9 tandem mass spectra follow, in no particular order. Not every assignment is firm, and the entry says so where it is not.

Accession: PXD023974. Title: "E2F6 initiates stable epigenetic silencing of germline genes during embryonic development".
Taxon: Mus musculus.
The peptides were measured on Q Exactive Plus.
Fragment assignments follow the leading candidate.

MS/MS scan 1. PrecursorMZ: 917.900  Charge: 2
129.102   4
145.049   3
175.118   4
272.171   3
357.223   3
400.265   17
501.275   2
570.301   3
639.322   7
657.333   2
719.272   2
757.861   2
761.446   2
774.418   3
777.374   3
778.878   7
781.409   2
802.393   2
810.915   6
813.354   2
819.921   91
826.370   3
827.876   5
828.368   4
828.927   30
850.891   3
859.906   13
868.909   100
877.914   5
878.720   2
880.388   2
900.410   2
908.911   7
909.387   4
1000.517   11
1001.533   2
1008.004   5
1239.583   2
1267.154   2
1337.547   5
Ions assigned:
175.118,y1
272.171,y2
400.265,y3
774.418,y6
1000.517,y8
357.223,b3
501.275,b5
570.301,b6-H3PO4
1337.547,b12-H3PO4
868.909,precursor-H3PO4^2
909.387,precursor-NH3^2
1001.533,y8 iso1
Top candidate: LSRSGS[Phospho]S[Phospho]PEMKDKPR (prob. 0.85); or LSRS[Phospho]GSS[Phospho]PEMKDKPR (prob. 0.10)
These differ only in where the modification sits.
Molecular formula: C68H121N23O30P2S
Matched intensity: 42%
Order taken from the database: L1-R3, S4-G5, P8-E9, M10-D12

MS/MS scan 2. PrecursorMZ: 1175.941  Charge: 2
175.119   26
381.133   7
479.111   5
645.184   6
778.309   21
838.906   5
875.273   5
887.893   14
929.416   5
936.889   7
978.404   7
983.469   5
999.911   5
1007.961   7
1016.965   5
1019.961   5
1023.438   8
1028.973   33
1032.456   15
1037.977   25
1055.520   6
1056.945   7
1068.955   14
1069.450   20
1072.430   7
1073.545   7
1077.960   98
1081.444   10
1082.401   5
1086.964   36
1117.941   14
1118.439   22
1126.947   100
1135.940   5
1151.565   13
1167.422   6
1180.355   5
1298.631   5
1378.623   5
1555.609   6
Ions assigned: nothing assigned
Top candidate: no confident match

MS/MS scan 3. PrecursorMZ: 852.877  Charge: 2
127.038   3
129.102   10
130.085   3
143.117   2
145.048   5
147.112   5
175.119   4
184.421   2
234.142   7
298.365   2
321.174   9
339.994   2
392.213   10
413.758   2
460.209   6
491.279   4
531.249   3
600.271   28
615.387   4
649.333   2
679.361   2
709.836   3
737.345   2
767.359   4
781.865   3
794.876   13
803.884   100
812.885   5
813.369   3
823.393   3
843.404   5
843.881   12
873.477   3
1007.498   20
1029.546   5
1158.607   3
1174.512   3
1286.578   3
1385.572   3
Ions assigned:
147.112,y1
234.142,y2
321.174,y3
392.213,y4
491.279,y5
649.333,y7
823.393,y9
1007.498,y11
1174.512,y12
460.209,b4
531.249,b5
129.102,y1-H2O
130.085,y1-NH3
709.836,y15-H3PO4^2
600.271,b6-H3PO4
1286.578,b14-H3PO4
803.884,precursor-H3PO4^2
843.881,precursor-H2O^2
Top candidate: TSRDAS[Phospho]PSSSSAVASSK (prob. 0.98)
Molecular formula: C63H110N21O32P
Matched intensity: 76%
Order taken from the database: T1-D4, P7-S8, S11-A12

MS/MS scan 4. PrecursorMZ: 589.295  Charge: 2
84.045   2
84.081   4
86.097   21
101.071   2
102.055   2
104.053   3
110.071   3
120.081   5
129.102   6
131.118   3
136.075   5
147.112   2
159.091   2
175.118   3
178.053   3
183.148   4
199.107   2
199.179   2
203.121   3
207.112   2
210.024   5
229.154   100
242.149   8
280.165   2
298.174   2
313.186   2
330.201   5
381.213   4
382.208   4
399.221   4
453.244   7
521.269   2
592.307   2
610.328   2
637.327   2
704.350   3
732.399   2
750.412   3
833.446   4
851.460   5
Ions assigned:
229.154,y2
330.201,y3
242.149,b2
313.186,b3
382.208,b4-H3PO4
453.244,b5-H3PO4
637.327,b7-H3PO4
750.412,b8-H3PO4
851.460,b9-H3PO4
199.107,internal TP
280.165,internal PSL-H2O
298.174,internal PSL
399.221,internal PSLT
84.045,imm Q-NH3
86.097,imm L/I
101.071,imm Q
Top candidate: LQAS[Phospho]APSLTPI (prob. 0.70); or LQASAPS[Phospho]LTPI (prob. 0.25)
These differ only in where the modification sits.

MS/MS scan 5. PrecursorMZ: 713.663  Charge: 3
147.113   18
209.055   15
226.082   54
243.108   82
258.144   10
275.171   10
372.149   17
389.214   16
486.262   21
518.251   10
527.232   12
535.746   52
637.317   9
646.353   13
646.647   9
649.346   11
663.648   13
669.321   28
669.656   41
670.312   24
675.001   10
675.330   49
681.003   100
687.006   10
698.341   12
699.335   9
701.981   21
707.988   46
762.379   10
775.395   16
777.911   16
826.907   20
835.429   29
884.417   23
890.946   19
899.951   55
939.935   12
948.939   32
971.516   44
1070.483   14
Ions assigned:
147.113,y1
275.171,y2
389.214,y3
518.251,y4
646.353,y5
775.395,y6
971.516,y8
486.262,y8^2
698.341,y11^2
762.379,y12^2
826.907,y13^2
884.417,y14^2
948.939,y15^2
243.108,b2
372.149,b3
258.144,y2-NH3
649.346,y11-H3PO4^2
777.911,y13-H3PO4^2
835.429,y14-H3PO4^2
899.951,y15-H3PO4^2
939.935,y15-H2O^2
226.082,b2-NH3
1070.483,b9-H3PO4
535.746,b9-H3PO4^2
681.003,precursor-H3PO4^3
707.988,precursor-NH3^3
Top candidate: NQEDEKTRS[Phospho]PVEKENQK (prob. 0.98)
Molecular formula: C83H140N27O37P
Matched intensity: 73%
Order taken from the database: N1-Q2, T7-S9, P10-V11

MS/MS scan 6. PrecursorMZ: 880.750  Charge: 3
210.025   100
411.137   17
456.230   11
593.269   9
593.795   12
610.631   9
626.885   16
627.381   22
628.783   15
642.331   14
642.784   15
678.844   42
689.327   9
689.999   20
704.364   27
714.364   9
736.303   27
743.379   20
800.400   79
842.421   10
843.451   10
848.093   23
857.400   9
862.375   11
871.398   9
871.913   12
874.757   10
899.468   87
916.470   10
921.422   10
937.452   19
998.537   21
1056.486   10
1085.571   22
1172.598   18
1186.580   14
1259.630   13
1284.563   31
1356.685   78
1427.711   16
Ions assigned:
456.230,y4
642.331,y6
743.379,y7
800.400,y8
899.468,y9
998.537,y10
1085.571,y11
1172.598,y12
1259.630,y13
1356.685,y14
678.844,y14^2
1427.711,y15
714.364,y15^2
411.137,b3
736.303,b6
1284.563,b11
642.784,b11^2
871.398,b16^2
1186.580,b11-H3PO4
593.795,b11-H3PO4^2
848.093,precursor-H3PO4^3
871.913,b16^2 iso1
Top candidate: SRS[Phospho]PLDKDAYAPSSSVVGTSVGSHR (prob. 0.85); or S[Phospho]RSPLDKDAYAPSSSVVGTSVGSHR (prob. 0.10)
These differ only in where the modification sits.
Molecular formula: C107H175N34O42P
Matched intensity: 64%
Order taken from the database: S1-S3, P4-D6, K7-Y10, S20-V21, G22-R25

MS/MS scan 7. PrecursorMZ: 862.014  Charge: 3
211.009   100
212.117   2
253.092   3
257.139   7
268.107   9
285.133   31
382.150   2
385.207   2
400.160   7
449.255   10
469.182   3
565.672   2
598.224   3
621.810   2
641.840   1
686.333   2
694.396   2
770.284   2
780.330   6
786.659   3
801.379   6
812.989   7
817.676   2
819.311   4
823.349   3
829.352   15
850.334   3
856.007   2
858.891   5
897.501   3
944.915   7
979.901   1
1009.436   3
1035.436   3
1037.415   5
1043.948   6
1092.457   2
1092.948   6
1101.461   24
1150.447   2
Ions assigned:
897.501,y6
449.255,y6^2
621.810,y9^2
686.333,y10^2
801.379,y12^2
858.891,y13^2
944.915,y15^2
1009.436,y16^2
1150.447,y18^2
812.989,y19^3
285.133,b2
400.160,b3
1043.948,y17-H3PO4^2
1101.461,y18-H3PO4^2
382.150,b3-H2O
469.182,b4-H3PO4
598.224,b5-H3PO4
257.139,a2
829.352,precursor-H3PO4^3
856.007,precursor-H2O^3
253.092,internal HD
Top candidate: FHDS[Phospho]EGDDTEETEDYRQFRK (prob. 0.99)
Molecular formula: C105H151N30O45P
Matched intensity: 48%
Order taken from the database: G6-D7, T9-E10, T12-D14, Y15-K20

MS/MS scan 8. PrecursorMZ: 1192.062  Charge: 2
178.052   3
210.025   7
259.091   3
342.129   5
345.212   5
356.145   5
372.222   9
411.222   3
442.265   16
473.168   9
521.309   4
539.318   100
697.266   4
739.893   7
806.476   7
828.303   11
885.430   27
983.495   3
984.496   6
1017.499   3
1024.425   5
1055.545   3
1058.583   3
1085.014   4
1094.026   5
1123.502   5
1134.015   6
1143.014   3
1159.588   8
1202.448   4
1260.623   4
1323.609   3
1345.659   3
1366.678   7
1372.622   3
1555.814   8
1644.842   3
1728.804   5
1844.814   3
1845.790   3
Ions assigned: nothing assigned
Top candidate: unknown

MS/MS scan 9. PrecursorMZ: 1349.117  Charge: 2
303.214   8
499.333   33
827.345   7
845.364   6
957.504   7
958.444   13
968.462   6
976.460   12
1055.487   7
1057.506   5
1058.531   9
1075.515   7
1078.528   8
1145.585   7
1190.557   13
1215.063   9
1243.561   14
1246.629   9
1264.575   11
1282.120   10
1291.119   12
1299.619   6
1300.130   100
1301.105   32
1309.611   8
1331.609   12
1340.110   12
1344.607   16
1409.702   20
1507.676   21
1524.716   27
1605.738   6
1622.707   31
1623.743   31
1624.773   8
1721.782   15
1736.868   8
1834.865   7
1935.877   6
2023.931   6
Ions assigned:
303.214,y2
499.333,y4
968.462,y9
1055.487,y10
1243.561,y12
1344.607,y13
1507.676,y14
1622.707,y15
1721.782,y16
1834.865,y17
1935.877,y18
976.460,b11
1075.515,b12
1190.557,b13
957.504,y10-H3PO4
1058.531,y11-H3PO4
1145.585,y12-H3PO4
1246.629,y13-H3PO4
1409.702,y14-H3PO4
1524.716,y15-H3PO4
1736.868,y17-H3PO4
1078.528,y22-H3PO4^2
1215.063,y25-H3PO4^2
845.364,b10-H2O
958.444,b11-H2O
1057.506,b12-H2O
1624.773,b17-H2O
1300.130,precursor-H3PO4^2
1340.110,precursor-H2O^2
Top candidate: VAGSEGSSSTLVDYTSTSSTGGS[Phospho]PVRK (prob. 0.80); or VAGSEGSSSTLVDYTSTSS[Phospho]TGGSPVRK (prob. 0.10)
These differ only in where the modification sits.